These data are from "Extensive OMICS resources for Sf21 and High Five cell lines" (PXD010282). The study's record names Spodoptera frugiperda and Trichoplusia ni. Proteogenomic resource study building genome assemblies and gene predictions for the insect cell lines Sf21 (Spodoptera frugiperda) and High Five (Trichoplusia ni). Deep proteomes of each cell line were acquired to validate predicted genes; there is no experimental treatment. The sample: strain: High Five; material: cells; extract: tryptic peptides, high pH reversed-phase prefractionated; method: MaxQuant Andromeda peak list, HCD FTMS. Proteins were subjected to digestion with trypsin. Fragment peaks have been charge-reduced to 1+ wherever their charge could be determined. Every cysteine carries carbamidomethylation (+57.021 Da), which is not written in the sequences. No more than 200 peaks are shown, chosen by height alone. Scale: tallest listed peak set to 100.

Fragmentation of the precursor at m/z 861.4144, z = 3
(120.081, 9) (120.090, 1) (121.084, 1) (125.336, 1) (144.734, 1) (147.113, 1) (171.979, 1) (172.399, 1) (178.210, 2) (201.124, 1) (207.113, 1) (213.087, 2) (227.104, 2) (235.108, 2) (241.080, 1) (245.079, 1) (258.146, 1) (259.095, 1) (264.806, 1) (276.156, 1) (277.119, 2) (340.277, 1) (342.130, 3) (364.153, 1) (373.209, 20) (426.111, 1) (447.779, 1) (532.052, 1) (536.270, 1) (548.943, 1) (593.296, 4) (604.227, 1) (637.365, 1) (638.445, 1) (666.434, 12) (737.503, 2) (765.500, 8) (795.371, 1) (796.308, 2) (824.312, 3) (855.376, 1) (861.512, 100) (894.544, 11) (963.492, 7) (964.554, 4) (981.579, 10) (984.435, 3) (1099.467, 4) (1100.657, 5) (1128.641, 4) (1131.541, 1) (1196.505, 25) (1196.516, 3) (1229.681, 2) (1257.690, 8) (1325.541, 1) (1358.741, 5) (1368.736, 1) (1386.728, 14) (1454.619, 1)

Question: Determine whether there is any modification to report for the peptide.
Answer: No, nothing to report.

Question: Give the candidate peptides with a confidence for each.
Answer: SLRPVIVESFEEPDEFDGYPEK
Conf.: high

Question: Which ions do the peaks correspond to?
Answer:
120.08 → imm(F)
121.08 → imm(F) 13C
147.11 → y1
201.12 → b2
207.11 → int SF-CO
213.09 → int PD
227.10 → int EP
235.11 → int SF
241.08 → int EE-H2O
245.08 → int DE
258.15 → y2-H2O
259.10 → int EE
276.16 → y2
277.12 → int FE
342.13 → int EPD
364.15 → int ESF
373.21 → y3
447.78 → b8^2+
536.27 → y4
593.30 → y5
604.23 → int PDEFD
666.43 → b6
737.50 → a7
765.50 → b7
855.38 → y7
894.54 → b8
964.55 → b9-NH3
981.58 → b9
984.44 → y8
1099.47 → y9
1128.64 → b10
1196.51 → y10
1257.69 → b11
1325.54 → y11
1358.74 → a12
1368.74 → b12-H2O
1386.73 → b12
1454.62 → y12

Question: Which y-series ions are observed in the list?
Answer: y1, y2, y3, y4, y5, y7, y8, y9, y10, y11 and y12.

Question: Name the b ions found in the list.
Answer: b2, b6, b7, b8, b9, b10, b11 and b12.